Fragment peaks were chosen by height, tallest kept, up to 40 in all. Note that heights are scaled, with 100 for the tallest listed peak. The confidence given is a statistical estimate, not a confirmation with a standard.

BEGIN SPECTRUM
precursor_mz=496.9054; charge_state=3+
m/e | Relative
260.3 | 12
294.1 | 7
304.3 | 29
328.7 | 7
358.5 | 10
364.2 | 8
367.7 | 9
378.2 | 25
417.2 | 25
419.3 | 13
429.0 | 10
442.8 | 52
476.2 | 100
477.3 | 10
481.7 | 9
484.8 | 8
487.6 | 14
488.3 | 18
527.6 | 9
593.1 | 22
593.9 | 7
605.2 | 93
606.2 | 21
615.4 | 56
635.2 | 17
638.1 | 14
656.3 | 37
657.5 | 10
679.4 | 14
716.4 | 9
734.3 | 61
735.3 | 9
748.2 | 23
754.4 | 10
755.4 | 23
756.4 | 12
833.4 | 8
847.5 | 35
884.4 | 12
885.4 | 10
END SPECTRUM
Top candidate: MKPAVEVEEGDER, 99%
Elemental formula: C61H101N17O24S; Calculated mass: 1487.6926 Da; Explained intensity: 76%; Measured neutral mass: 1487.694 Da; Order taken from the database: P3-V5, E12-R13
Marked peaks: 260.3 b_2 | 294.1 y_5-H2O++ | 304.3 y_2 | 328.7 b_6++ | 367.7 y_6++ | 378.2 b_7++ | 417.2 y_7++ | 419.3 y_3 | 442.8 b_8++ | 476.2 y_4 | 477.3 y_4 13C | 481.7 y_8++ | 593.1 b_11++ | 605.2 y_5 | 606.2 y_5 13C | 615.4 y_11++ | 656.3 b_6 | 679.4 y_12++ | 734.3 y_6 | 735.3 y_6 13C | 755.4 b_7 | 756.4 b_7 13C | 833.4 y_7 | 884.4 b_8

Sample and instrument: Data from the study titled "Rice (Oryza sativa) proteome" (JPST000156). Origin (species): Oryza sativa. Recorded for this sample: material: undifferentiated cultured cells; extract: tryptic digest; fraction: SCX fraction 2. Digestion: trypsin. Acquired on LTQ Orbitrap. MS2 resolution: low (0.5 m/z tolerance).